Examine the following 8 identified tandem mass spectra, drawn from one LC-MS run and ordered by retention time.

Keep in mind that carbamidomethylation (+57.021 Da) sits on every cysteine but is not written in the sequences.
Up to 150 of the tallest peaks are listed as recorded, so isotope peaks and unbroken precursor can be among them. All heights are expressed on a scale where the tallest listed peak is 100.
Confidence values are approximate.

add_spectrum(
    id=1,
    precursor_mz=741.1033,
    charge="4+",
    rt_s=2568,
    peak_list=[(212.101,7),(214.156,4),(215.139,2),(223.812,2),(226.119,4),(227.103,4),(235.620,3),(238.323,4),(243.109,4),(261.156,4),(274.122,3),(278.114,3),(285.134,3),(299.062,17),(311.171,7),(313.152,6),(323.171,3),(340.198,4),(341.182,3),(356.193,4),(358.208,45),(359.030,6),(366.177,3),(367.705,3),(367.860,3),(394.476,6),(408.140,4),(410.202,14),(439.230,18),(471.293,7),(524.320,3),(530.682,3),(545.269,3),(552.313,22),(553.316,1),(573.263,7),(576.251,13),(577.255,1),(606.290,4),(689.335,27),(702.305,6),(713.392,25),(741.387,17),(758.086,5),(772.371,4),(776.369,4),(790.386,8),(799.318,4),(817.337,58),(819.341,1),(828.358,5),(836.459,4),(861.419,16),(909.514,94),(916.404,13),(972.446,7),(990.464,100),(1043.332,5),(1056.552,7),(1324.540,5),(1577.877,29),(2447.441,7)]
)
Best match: VDHSHITAEPPTNYEDVM(ox)PVNQLPNK (90%)
Formula: C128H197N35O44S
Calculated monoisotopic mass: 2960.3974 Da
Observed mass: 2960.384 Da
Marked peaks: 212.101 (int PN), 215.139 (int IT), 227.103 (int EP), 243.109 (int NQ), 261.156 (y2), 278.114 (int NY), 311.171 (int PVN), 313.152 (int PTN), 340.198 (y3-18), 341.182 (y3-17), 356.193 (int NQL), 358.208 (y3), 408.140 (int YED), 410.202 (int PPTN), 439.230 (int SHIT), 471.293 (y4), 552.313 (int PVNQL), 553.316 (int PVNQL M+1), 573.263 (int PPTNY), 576.251 (b5), 577.255 (b5 M+1), 689.335 (b6), 702.305 (int PPTNYE), 713.392 (y6), 772.371 (b7-18), 790.386 (b7), 861.419 (b8), 909.514 (y8), 972.446 (b9-18), 990.464 (b9), 1056.552 (y9)

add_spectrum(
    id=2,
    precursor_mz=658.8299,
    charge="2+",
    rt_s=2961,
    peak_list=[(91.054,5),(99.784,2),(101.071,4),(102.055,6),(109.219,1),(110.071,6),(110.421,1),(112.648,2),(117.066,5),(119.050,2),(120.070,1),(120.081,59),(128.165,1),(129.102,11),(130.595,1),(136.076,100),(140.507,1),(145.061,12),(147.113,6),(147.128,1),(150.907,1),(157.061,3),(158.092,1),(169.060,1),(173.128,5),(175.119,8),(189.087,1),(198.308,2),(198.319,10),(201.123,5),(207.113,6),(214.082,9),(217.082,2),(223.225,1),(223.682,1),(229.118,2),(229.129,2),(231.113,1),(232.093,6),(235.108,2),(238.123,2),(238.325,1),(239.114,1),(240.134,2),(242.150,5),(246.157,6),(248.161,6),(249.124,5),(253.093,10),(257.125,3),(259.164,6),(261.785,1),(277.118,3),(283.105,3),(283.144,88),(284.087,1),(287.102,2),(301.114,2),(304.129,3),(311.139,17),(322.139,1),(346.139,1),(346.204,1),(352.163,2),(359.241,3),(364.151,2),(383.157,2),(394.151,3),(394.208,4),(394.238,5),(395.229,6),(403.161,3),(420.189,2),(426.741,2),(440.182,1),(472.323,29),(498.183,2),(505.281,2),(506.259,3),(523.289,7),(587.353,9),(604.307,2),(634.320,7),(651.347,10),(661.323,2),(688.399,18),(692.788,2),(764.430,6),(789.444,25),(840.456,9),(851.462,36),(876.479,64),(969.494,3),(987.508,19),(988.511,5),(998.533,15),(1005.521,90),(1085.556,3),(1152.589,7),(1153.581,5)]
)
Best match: SGSSFSLQQFTK (99%)
Formula: C58H89N15O20
Calculated monoisotopic mass: 1315.6408 Da
Observed mass: 1315.645 Da
Marked peaks: 101.071 (imm(Q)), 117.066 (a2), 120.081 (imm(F)), 129.102 (y1-18), 145.061 (b2), 147.113 (y1), 214.082 (b3-18), 232.093 (b3), 248.161 (y2), 301.114 (b4-18), 304.129 (int SSF-18), 322.139 (int SSF), 395.229 (y3), 505.281 (y4-18), 506.259 (y4-17), 523.289 (y4), 634.320 (y5-17), 651.347 (y5), 764.430 (y6), 851.462 (y7), 998.533 (y8), 1085.556 (y9)

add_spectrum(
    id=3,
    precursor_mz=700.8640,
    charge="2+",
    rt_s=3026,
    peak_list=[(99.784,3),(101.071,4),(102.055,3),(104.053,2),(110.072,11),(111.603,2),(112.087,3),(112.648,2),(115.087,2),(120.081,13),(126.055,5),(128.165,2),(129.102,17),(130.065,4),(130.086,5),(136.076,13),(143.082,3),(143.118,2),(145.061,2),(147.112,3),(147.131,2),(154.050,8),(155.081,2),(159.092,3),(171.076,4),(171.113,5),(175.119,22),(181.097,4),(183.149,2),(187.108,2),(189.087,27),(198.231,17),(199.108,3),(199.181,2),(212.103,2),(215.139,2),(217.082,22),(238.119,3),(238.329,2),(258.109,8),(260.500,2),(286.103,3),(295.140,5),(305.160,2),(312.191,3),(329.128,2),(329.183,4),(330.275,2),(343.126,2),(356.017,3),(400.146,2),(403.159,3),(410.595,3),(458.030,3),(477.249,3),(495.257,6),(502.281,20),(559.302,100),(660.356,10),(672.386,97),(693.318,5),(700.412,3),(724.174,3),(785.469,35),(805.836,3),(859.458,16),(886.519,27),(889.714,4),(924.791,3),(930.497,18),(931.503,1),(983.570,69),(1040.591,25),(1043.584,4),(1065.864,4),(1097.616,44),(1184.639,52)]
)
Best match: SESGGPTLLGPMVR (99%)
Formula: C59H101N17O20S
Calculated monoisotopic mass: 1399.7129 Da
Observed mass: 1399.713 Da
Marked peaks: 102.055 (imm(E)), 104.053 (imm(M)), 112.087 (imm(R-17)), 143.118 (int LG-28), 145.061 (int SG), 155.081 (int GP), 171.113 (int LG), 175.119 (y1), 181.097 (int PT-18), 189.087 (a2), 199.108 (int PT), 212.103 (int GGP), 215.139 (int TL), 217.082 (b2), 286.103 (b3-18), 312.191 (int PTL), 343.126 (b4-18), 400.146 (b5-18), 502.281 (y4), 559.302 (y5), 672.386 (y6), 785.469 (y7), 886.519 (y8), 983.570 (y9), 1040.591 (y10), 1097.616 (y11), 1184.639 (y12)

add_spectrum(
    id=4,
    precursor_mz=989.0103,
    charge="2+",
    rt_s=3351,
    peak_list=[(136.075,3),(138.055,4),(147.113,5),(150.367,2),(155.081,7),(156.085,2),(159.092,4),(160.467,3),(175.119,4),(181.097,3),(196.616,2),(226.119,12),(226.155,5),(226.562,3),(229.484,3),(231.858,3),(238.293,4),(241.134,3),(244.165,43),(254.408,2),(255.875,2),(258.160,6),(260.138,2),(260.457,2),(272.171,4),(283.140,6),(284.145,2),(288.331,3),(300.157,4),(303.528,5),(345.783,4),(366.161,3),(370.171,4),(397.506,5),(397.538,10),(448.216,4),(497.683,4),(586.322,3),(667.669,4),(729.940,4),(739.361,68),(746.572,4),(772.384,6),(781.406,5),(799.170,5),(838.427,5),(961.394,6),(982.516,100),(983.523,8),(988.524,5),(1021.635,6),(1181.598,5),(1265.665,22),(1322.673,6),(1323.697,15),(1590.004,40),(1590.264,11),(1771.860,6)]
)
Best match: WVGPQSGPSVPLGELNDPK (90%)
Formula: C89H137N23O28
Calculated monoisotopic mass: 1976.0003 Da
Observed mass: 1976.006 Da
Marked peaks: 147.113 (y1), 159.092 (imm(W)), 226.155 (y2-18), 244.165 (y2), 258.160 (a2), 283.140 (int GPQ), 284.145 (int GPQ M+1), 300.157 (int LGE), 370.171 (int GPQS), 586.322 (y5), 772.384 (y7), 982.516 (y9), 983.523 (y9 M+1), 1265.665 (y12), 1322.673 (y13)

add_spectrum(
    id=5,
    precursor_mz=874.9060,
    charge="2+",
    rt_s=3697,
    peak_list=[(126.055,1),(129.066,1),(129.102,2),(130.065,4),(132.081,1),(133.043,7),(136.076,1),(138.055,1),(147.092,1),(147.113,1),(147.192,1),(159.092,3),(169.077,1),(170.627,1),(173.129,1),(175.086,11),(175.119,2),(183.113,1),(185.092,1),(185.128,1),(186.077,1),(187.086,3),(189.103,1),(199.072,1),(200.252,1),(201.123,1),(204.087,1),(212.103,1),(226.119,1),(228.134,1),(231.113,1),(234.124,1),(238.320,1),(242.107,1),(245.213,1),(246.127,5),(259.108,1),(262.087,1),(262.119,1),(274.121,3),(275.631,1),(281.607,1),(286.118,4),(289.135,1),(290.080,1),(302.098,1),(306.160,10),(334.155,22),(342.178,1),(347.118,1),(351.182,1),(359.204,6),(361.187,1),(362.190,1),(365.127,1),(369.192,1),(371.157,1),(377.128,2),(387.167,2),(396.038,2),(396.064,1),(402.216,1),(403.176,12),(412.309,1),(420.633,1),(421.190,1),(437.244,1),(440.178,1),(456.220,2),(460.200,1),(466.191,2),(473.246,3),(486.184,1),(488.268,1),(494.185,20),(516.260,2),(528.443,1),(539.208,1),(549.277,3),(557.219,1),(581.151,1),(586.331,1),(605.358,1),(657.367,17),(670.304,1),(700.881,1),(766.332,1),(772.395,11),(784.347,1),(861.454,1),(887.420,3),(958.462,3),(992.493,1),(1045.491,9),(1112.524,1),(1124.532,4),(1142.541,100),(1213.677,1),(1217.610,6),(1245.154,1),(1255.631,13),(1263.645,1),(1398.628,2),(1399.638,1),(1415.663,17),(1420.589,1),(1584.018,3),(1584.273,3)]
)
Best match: FWCLPSADDAINPSR (99%)
Formula: C77H113N21O24S
Calculated monoisotopic mass: 1747.7988 Da
Observed mass: 1747.797 Da
Marked peaks: 133.043 (imm(C(cam))), 159.092 (imm(W)), 175.119 (y1), 185.092 (int PS), 185.128 (int AI), 212.103 (int NP), 228.134 (int IN), 246.127 (int CL-28), 274.121 (int CL), 302.098 (int ADD), 306.160 (a2), 334.155 (b2), 342.178 (y3-17), 347.118 (int WC), 359.204 (y3), 371.157 (int PSAD), 456.220 (y4-17), 460.200 (int WCL), 466.191 (a3), 473.246 (y4), 486.184 (int PSADD), 494.185 (b3), 557.219 (int PSADDA), 586.331 (y5), 657.367 (y6), 772.395 (y7), 887.420 (y8), 958.462 (y9), 1045.491 (y10), 1124.532 (y11-18), 1142.541 (y11), 1255.631 (y12), 1398.628 (y13-17), 1399.638 (y13-17 M+1), 1415.663 (y13)

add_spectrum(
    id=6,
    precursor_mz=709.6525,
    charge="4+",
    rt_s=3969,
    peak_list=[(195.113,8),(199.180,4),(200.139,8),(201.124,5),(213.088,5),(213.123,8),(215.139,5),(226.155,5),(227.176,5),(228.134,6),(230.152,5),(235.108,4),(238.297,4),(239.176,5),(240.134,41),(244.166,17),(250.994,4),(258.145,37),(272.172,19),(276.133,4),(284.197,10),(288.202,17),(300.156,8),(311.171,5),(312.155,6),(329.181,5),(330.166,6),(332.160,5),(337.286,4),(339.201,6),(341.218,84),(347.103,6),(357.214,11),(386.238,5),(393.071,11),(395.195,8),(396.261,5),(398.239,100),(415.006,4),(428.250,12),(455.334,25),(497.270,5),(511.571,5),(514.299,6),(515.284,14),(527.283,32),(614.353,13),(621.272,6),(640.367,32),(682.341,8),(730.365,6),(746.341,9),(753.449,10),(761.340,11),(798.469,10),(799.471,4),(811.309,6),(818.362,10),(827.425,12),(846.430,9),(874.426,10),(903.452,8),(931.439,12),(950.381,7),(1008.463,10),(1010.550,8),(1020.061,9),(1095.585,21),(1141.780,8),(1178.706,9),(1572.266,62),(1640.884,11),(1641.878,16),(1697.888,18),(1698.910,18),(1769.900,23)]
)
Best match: LAVSAVKEPDVETYRPLTLLLEGPPK (90%)
Formula: C130H215N31O39
Calculated monoisotopic mass: 2834.5793 Da
Observed mass: 2834.581 Da
Marked peaks: 226.155 (y2-18), 240.134 (int AVS-18), 244.166 (y2), 258.145 (int AVS), 284.197 (b3), 300.156 (int LEG), 312.155 (int PDV), 329.181 (int AVSA), 330.166 (int VET), 339.201 (int VKE-18), 341.218 (y3), 357.214 (int VKE), 386.238 (int SAVK), 398.239 (y4), 428.250 (int AVKE), 497.270 (b10-17^2), 527.283 (y5), 640.367 (y6), 753.449 (y7), 798.469 (b8), 799.471 (b8 M+1), 1010.550 (b10)

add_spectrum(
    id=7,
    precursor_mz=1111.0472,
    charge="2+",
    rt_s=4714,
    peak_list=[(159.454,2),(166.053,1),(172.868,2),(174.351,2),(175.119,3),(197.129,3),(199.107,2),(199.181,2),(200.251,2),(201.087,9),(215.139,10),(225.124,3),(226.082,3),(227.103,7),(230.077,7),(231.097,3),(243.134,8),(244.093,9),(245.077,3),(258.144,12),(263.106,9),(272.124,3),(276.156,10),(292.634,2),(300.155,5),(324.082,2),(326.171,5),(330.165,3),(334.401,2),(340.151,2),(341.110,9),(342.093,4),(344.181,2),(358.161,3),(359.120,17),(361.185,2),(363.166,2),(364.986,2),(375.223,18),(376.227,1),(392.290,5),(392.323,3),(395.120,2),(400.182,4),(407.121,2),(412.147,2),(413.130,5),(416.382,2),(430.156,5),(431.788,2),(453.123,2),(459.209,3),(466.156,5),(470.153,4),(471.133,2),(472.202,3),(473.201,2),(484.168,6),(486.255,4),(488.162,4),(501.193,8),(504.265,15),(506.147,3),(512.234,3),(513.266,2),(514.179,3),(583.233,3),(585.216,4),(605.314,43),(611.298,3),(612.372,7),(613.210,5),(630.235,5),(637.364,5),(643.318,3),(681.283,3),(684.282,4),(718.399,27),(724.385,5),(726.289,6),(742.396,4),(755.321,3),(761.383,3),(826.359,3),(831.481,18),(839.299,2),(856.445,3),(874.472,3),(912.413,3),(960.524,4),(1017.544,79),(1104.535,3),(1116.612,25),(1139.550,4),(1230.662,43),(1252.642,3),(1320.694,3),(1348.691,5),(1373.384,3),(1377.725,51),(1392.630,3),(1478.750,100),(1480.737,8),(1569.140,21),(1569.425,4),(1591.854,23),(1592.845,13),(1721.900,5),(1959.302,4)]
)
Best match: AAENDELTFNVGEIITEVEK (99%)
Formula: C96H153N23O37
Calculated monoisotopic mass: 2220.0798 Da
Observed mass: 2220.080 Da
Marked peaks: 197.129 (int LT-18), 201.087 (int AE), 215.139 (int LT), 225.124 (int EL-18), 226.082 (int EN-18), 230.077 (int ND), 231.097 (int TE), 243.134 (int EL), 244.093 (int EN), 245.077 (int DE), 258.144 (y2-18), 272.124 (b3), 276.156 (y2), 300.155 (int GEI), 326.171 (int ELT-18), 330.165 (int TEV), 340.151 (int DEL-18), 341.110 (int END-18), 344.181 (int ELT), 358.161 (int DEL), 359.120 (int END), 361.185 (int FNV), 363.166 (int TFN), 375.223 (y3), 376.227 (y3 M+1), 400.182 (int NVGE), 430.156 (int AEND), 459.209 (int DELT), 472.202 (int NDEL), 473.201 (a5), 484.168 (b5-17), 486.255 (y4-18), 488.162 (int ENDE), 501.193 (b5), 504.265 (y4), 605.314 (y5), 613.210 (b6-17), 630.235 (b6), 718.399 (y6), 726.289 (b7-17), 826.359 (b8-18), 831.481 (y7), 960.524 (y8), 1017.544 (y9), 1116.612 (y10), 1230.662 (y11), 1377.725 (y12), 1591.854 (y14), 1592.845 (y14 M+1)

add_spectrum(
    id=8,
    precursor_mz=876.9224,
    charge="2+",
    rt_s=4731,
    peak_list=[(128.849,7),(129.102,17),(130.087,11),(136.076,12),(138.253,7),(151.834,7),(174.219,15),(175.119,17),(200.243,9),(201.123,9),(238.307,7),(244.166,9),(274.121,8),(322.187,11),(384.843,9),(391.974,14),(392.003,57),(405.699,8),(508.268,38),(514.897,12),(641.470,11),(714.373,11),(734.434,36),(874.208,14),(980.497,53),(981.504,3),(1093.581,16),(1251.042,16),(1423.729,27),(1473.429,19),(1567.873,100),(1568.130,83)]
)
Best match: SNESNQLMDLIWFR (90%)
Formula: C77H117N21O24S
Calculated monoisotopic mass: 1751.8301 Da
Observed mass: 1751.830 Da
Marked peaks: 175.119 (y1), 322.187 (y2), 508.268 (y3), 734.434 (y5), 980.497 (y7), 981.504 (y7 M+1), 1093.581 (y8)

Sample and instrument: In terms of species, the sample is from Schistosoma mansoni. Experimental condition: material: esophageal fragment; time: adult, 45 days after mouse infection. Peptides were produced with trypsin as the protease.